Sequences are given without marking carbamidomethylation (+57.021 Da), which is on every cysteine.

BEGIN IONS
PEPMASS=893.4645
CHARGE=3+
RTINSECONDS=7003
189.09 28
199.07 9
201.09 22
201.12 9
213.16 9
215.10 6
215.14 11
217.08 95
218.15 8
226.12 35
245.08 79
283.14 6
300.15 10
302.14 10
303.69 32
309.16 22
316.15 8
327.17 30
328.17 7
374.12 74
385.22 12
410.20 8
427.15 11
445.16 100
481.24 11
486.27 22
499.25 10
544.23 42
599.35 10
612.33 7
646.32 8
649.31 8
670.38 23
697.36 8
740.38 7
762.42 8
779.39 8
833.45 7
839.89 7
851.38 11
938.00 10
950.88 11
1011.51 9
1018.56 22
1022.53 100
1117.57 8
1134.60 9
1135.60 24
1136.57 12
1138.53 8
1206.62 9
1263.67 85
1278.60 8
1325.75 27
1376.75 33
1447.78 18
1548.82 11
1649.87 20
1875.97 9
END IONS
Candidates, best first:
* DEEAVIFPQTTAIGALPYYITHTK (99%)
Mods: none
Molecular formula: C124H188N28O38
Theoretical neutral mass: 2677.3639 Da
Mass error: +2.9 ppm
Explained intensity: 71%
Bonds covered: 16 of 23
Species: Streptococcus mutans
Neutral mass: 2677.372 Da
Stretches of unproven order: D1-E2, I6-F7, P8-Q9, G14-A15, P17-Y18, H22-K24
What each peak is: y3 (385.22) | y4 (486.27) | y5 (599.35) | y6 (762.42) | y8 (1022.53) | y9 (1135.60) | y11 (1263.67) | y12 (1376.75) | y13 (1447.78) | y14 (1548.82) | y15 (1649.87) | y17 2+ (938.00) | b2 (245.08) | b3 (374.12) | b4 (445.16) | b5 (544.23) | b4-H2O (427.15) | a2 (217.08) | internal EA (201.09) | internal VI (213.16) | internal IT (215.14) | internal PQ (226.12) | internal PQT-H2O (309.16) | internal PQT (327.17) | internal PQTTA (499.25) | internal PQTTAI (612.33)

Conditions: In terms of species, the sample is from Streptococcus mutans serotype C. The sample: material: cytoplasmic membrane; medium: Terleckyj defined medium; genotype: wild type. Protease for the digest: trypsin. The instrument was Q Exactive HF.